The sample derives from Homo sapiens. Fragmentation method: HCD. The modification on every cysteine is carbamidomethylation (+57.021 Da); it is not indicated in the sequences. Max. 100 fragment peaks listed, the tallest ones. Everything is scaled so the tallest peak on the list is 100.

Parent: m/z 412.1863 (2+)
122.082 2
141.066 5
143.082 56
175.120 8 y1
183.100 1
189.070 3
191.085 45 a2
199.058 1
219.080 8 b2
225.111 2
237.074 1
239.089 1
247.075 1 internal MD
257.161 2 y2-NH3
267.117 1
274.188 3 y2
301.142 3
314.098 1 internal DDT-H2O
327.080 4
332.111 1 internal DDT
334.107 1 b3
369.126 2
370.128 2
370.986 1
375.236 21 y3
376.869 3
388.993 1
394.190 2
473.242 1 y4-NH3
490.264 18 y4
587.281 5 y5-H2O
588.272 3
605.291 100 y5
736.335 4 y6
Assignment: SMDDTVR
Certainty: very strong, 99%
Modified residues: none
Theoretical neutral mass: 822.3542 Da
Bond coverage: 6 of 6
Protein's organism: Homo sapiens
Neutral mass: 822.358 Da